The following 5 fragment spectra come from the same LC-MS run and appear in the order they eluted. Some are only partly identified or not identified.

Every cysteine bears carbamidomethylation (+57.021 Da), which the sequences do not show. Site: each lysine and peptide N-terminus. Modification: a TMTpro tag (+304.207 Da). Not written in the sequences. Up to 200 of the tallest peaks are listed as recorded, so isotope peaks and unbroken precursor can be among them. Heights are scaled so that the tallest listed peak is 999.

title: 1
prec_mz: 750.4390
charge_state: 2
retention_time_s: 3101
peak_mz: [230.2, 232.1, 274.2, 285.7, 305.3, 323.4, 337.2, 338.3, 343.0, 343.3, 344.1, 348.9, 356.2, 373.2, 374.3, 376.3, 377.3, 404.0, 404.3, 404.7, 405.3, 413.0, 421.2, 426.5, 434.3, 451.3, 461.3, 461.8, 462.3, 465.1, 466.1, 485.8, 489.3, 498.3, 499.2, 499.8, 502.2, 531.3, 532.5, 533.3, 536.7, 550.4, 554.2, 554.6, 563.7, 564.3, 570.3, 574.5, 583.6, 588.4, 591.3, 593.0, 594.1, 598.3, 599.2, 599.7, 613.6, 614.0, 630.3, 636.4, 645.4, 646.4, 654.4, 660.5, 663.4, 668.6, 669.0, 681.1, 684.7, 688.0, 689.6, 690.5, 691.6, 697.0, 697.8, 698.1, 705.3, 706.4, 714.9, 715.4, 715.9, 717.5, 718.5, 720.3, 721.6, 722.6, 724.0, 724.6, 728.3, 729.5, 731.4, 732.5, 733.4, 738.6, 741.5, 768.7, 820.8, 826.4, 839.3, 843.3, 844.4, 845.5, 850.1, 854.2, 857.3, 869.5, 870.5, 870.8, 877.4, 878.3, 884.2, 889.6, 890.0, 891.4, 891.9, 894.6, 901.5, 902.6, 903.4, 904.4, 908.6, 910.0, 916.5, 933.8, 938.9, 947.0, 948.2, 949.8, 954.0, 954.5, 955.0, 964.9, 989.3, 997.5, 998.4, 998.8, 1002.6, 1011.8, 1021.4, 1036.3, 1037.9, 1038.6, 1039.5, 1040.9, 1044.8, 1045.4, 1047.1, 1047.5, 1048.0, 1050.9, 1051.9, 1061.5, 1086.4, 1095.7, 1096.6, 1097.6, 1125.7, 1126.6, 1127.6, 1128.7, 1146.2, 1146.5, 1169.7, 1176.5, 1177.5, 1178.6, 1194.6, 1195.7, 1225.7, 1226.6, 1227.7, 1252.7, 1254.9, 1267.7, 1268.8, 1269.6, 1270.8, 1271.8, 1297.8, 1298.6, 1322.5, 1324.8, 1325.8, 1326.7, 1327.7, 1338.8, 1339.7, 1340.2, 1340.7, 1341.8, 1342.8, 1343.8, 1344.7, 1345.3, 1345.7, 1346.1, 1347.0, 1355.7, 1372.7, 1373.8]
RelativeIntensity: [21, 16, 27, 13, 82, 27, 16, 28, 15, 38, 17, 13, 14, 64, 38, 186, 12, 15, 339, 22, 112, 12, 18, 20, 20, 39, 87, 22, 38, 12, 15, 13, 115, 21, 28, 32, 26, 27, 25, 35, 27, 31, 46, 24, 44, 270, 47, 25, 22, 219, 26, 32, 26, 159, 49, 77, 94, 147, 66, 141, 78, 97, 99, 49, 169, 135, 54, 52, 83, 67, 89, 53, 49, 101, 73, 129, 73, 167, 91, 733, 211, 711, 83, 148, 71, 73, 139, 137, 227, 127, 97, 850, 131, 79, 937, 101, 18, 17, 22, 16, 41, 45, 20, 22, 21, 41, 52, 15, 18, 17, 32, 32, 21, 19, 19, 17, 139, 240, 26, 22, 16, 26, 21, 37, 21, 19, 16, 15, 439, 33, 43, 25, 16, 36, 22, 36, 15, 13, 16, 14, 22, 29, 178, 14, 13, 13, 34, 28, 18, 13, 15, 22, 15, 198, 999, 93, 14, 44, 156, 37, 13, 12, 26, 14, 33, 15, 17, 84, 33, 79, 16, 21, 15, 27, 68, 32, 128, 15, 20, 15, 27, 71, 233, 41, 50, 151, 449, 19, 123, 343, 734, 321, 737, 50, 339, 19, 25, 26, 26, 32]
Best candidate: VGHGTIQEVVR with an M+1 precursor (medium, 80%)
What each peak is: 274.2 y2, 373.2 y3, 502.2 y4, 630.3 y5, 844.4 y7, 901.5 y8, 1038.6 y9, 1095.7 y10, 404.3 b1, 461.3 b2, 598.3 b3, 869.5 b6, 997.5 b7, 1126.6 b8, 1225.7 b9, 1324.8 b10, 376.3 a1, 570.3 a3, 599.2 b3 isotope, 998.4 b7 isotope

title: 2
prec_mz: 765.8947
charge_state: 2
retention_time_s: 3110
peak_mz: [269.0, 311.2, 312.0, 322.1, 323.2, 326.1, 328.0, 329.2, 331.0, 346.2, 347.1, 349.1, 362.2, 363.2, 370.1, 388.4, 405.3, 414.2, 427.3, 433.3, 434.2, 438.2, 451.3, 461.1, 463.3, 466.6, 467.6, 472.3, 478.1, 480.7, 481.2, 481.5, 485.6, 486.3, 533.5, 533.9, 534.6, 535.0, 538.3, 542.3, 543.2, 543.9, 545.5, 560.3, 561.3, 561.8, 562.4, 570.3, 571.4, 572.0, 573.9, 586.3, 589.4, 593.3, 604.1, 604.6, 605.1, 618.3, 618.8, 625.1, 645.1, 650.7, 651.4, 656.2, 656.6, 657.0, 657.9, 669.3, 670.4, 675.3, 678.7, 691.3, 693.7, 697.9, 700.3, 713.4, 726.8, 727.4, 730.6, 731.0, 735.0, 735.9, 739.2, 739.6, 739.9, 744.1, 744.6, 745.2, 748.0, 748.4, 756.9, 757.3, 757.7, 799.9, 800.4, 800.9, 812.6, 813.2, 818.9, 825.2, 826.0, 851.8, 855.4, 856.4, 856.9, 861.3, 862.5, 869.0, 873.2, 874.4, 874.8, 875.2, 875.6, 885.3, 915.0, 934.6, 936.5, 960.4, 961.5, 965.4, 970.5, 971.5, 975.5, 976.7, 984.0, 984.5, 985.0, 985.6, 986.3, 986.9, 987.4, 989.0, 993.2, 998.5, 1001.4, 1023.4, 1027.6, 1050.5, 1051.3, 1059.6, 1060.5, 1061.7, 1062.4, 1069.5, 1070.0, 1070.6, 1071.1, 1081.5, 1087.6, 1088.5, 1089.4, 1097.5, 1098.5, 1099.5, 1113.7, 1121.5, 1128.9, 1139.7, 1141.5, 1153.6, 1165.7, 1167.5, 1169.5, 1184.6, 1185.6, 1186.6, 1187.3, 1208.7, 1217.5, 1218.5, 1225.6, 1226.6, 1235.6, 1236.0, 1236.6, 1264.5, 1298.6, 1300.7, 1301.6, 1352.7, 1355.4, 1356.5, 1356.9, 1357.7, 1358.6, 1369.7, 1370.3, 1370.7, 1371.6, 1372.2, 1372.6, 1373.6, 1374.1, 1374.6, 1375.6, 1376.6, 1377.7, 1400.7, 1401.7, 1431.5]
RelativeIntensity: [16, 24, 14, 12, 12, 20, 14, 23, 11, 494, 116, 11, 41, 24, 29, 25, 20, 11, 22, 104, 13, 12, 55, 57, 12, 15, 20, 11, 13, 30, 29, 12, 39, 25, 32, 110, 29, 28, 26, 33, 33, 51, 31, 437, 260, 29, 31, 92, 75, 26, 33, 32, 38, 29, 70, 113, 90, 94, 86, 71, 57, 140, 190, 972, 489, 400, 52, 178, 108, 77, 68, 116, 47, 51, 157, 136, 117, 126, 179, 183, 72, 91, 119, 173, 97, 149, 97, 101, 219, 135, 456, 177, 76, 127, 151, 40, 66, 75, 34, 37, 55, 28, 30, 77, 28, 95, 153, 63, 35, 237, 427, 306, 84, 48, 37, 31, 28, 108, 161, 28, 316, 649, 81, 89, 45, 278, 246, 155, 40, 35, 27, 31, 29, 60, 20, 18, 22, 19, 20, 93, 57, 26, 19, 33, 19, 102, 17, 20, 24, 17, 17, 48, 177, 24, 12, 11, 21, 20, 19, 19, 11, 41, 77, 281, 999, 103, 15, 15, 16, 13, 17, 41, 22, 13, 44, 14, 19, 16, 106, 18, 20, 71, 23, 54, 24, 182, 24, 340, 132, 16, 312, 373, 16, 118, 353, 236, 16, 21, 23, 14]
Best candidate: GAHVWDVDGNR with an M+1 precursor (high, 99%)
Source protein: Glutamate-1-semialdehyde aminotransferase (KY5_0147c, A0A291Q0Z0) | Location: 58-68 | Protein's organism: Streptomyces formicae
What each peak is: 346.2 y3, 461.1 y4, 560.3 y5, 675.3 y6, 861.3 y7, 960.4 y8, 1097.5 y9, 362.2 b1, 433.3 b2, 570.3 b3, 669.3 b4, 855.4 b5, 970.5 b6, 1069.5 b7, 1184.6 b8, 651.4 b4-H2O, 756.9 precursor-H2O 2+, 434.2 b2 isotope

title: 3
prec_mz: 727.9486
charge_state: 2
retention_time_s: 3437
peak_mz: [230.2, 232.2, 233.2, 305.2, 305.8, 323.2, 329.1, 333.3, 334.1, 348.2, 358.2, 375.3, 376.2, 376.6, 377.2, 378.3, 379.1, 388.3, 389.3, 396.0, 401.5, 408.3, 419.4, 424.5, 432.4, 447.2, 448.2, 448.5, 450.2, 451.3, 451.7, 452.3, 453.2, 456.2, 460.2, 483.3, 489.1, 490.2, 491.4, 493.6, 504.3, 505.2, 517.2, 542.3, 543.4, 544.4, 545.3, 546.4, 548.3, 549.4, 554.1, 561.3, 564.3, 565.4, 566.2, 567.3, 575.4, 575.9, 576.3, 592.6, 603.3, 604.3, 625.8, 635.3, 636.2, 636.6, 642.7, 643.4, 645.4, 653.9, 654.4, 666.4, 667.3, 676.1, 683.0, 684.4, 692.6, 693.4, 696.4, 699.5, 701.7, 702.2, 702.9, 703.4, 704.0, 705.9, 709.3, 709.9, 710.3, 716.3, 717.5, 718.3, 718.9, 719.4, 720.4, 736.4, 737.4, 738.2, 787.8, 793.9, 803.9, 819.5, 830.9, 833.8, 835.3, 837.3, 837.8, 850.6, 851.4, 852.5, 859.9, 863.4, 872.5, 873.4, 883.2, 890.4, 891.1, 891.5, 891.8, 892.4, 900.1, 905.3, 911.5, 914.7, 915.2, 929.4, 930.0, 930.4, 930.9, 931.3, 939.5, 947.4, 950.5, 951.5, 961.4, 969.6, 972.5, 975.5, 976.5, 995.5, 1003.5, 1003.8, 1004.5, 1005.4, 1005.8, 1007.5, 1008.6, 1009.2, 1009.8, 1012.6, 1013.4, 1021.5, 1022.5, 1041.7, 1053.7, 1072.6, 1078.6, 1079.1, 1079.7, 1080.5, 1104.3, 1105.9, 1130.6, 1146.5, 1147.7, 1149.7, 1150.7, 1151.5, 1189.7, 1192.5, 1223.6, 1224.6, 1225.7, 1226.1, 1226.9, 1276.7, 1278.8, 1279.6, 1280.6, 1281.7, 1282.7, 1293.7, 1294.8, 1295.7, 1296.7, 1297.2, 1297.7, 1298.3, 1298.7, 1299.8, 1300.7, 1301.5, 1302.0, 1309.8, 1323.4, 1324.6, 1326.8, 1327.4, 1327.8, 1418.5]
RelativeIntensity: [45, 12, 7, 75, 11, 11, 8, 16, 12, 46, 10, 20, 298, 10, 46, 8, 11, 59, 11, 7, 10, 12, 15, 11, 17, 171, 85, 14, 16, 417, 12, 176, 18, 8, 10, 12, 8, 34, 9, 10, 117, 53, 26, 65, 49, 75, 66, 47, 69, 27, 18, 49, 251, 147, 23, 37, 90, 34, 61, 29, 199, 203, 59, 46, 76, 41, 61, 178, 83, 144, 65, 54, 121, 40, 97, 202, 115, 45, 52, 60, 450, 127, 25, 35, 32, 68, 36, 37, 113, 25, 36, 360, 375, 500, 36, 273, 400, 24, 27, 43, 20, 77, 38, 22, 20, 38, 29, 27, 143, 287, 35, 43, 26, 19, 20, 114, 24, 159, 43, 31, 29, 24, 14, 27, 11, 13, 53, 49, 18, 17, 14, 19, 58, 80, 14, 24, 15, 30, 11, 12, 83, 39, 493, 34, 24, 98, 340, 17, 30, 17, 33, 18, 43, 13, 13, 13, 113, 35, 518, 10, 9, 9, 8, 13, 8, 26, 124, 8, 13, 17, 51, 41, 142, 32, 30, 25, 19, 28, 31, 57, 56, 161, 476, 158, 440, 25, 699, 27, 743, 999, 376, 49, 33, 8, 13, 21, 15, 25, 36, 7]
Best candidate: AAGVDTALK with an M+1 precursor (high, 99%)
Source protein: biotin--[biotin carboxyl-carrier protein] ligase (KY5_5063, A0A291QEE3) | Location: 122-130 | Protein's organism: Streptomyces formicae
What each peak is: 451.3 y1, 564.3 y2, 635.3 y3, 736.4 y4, 851.4 y5, 950.5 y6, 1007.5 y7, 1078.6 y8, 376.2 b1, 447.2 b2, 504.3 b3, 603.3 b4, 819.5 b6, 890.4 b7, 1003.5 b8, 872.5 b7-H2O, 348.2 a1, 575.4 a4, 505.2 b3 isotope, 873.4 b7-H2O isotope

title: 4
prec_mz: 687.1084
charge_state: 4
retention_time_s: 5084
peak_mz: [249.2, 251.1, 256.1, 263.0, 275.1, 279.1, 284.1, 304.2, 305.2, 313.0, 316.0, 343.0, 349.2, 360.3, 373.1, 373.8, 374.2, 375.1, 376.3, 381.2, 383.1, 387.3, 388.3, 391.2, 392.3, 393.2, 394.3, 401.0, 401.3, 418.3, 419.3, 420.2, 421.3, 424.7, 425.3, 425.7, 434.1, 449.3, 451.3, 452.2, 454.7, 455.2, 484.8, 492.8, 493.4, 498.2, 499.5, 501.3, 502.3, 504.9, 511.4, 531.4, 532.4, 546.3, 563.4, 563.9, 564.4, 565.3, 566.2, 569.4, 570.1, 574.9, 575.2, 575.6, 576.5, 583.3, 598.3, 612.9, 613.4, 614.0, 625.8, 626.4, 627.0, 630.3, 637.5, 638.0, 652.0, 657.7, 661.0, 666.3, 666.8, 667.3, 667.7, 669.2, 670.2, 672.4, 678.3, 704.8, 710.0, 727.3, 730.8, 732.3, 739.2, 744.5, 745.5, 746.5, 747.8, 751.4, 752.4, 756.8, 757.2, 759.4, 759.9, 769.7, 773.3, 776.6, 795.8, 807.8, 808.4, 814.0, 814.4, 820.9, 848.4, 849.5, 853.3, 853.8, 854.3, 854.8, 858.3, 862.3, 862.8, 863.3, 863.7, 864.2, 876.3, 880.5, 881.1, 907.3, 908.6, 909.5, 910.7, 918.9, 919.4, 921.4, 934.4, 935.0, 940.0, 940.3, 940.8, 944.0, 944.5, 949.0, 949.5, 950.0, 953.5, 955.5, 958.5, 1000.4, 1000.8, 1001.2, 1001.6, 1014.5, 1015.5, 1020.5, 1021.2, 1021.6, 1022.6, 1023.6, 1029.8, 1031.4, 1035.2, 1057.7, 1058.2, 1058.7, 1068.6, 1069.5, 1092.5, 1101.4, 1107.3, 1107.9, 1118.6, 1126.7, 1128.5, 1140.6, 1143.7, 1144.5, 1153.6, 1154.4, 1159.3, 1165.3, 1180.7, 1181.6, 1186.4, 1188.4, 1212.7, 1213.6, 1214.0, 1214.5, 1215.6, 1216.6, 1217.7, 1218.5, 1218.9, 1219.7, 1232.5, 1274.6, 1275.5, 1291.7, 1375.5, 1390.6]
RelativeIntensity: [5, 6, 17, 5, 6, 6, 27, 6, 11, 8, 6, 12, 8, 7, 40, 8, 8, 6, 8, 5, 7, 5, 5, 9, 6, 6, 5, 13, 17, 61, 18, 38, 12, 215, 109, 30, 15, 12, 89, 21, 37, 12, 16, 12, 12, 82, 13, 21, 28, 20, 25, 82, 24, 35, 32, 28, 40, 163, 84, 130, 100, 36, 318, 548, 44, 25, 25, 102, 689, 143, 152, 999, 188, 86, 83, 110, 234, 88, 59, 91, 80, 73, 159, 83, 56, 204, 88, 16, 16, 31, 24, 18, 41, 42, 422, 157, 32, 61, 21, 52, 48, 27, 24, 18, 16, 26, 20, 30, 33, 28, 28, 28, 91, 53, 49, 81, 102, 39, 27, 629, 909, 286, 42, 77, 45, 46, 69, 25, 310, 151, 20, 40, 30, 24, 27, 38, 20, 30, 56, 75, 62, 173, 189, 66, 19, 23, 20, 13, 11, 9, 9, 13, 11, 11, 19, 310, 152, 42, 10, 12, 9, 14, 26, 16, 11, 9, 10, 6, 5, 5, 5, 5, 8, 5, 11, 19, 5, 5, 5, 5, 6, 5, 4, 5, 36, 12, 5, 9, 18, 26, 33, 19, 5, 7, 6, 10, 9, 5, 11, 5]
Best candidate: LLVDYIPNHTSSDHPWFTAAR with an M+1 precursor (high, 98%)
Source protein: Alpha-glucosidase/glycosyl hydrolase (KY5_0699, A0A291Q2K4) | Location: 99-119 | Protein's organism: Streptomyces formicae
What each peak is: 565.3 y5, 751.4 y6, 848.4 y7, 424.7 y7 2+, 638.0 y11 2+, 862.8 y15 2+, 575.6 y15 3+, 1058.2 y18 2+, 531.4 b2, 630.3 b3, 745.5 b4, 908.6 b5, 1021.6 b6, 949.5 b14 2+, 532.4 b2 isotope, 746.5 b4 isotope, 752.4 y6 isotope, 849.5 y7 isotope, 909.5 b5 isotope, 1022.6 b6 isotope

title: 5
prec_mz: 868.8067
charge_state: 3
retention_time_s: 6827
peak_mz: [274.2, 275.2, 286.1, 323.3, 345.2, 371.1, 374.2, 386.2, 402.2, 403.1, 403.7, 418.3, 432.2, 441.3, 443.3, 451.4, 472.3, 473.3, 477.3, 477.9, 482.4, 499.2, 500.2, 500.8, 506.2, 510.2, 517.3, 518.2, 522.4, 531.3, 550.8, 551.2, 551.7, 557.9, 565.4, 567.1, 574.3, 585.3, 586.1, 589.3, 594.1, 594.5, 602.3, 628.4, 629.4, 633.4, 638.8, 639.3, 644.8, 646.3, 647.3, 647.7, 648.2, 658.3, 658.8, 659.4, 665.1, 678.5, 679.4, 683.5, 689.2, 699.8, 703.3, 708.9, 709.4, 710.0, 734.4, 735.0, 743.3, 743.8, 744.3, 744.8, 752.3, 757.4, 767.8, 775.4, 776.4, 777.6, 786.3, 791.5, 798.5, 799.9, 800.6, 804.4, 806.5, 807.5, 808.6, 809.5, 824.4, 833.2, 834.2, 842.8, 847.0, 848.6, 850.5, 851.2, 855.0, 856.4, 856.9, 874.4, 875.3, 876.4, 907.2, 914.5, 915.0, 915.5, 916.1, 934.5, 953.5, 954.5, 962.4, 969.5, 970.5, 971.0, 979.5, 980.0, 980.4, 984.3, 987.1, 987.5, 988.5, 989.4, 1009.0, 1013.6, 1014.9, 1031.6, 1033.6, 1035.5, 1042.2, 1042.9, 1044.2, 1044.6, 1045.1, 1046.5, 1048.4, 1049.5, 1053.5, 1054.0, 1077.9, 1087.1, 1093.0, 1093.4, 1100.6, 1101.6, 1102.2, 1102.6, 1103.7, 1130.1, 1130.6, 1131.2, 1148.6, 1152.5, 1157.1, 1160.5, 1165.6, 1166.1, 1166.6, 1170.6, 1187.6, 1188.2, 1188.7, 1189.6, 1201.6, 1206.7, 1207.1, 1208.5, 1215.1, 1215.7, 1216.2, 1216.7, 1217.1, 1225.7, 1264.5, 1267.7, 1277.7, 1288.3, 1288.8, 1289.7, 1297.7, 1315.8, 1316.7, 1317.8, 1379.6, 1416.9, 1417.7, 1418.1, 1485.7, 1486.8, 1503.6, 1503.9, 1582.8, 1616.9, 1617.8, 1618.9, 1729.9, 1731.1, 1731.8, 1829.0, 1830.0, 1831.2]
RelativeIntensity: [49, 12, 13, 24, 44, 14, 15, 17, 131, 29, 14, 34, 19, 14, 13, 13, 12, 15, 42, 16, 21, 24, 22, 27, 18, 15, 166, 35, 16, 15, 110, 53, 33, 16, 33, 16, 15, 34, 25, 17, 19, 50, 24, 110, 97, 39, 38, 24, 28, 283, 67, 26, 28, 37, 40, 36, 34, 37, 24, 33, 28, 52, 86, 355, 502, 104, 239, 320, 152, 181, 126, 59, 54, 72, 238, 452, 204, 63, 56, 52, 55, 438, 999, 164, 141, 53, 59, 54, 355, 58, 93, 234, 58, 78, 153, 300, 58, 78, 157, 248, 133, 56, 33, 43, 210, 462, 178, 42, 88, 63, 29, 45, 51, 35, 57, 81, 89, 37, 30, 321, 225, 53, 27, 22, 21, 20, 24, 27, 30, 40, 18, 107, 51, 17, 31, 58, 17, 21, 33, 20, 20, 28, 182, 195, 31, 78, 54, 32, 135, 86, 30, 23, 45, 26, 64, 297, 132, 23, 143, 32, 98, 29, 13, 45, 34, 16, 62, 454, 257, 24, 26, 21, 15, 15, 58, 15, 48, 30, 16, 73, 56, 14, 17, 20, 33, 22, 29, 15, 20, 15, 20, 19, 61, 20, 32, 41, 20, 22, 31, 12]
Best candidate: LFLQ[Deamidated]FFSQTSLIVEEDGAVR (fairly high, 90%)
Source protein: Acetyltransferase, GNAT family (KY5_2285, A0A291Q735) | Location: 43-62 | Protein's organism: Streptomyces formicae
What each peak is: 274.2 y2, 345.2 y3, 402.2 y4, 517.3 y5, 646.3 y6, 775.4 y7, 874.4 y8, 987.5 y9, 1100.6 y10, 550.8 y10 2+, 1187.6 y11, 708.9 y13 2+, 752.3 y14 2+, 418.3 b1, 565.4 b2, 678.5 b3, 1101.6 b6, 1417.7 b9, 1617.8 b11, 1731.1 b12, 1830.0 b13, 915.5 b13 2+, 980.4 b14 2+, 1044.6 b15 2+, 1130.6 b17 2+, 1166.1 b18 2+, 1215.7 b19 2+, 757.4 y7-H2O, 856.4 y8-H2O, 969.5 y9-H2O, 970.5 y9-NH3, 743.3 y14-H2O 2+, 800.6 b11-H2O 2+, 856.9 b12-H2O 2+, 403.1 y4 isotope, 518.2 y5 isotope, 647.3 y6 isotope, 776.4 y7 isotope, 875.3 y8 isotope, 988.5 y9 isotope, 1618.9 b11 isotope, 1831.2 b13 isotope

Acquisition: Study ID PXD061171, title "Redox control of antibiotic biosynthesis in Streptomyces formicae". Species sampled: Streptomyces formicae. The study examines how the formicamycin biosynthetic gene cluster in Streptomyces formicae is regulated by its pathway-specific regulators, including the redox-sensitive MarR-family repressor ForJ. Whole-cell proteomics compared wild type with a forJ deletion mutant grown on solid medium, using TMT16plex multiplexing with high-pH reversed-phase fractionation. The sample: material: whole-cell biomass; medium: SFM agar; time: 5 days growth. Protease: trypsin. Peptides were fragmented with CID and the spectra were recorded on Orbitrap Eclipse. Fragments were measured at unit resolution, so match them within 0.5 m/z.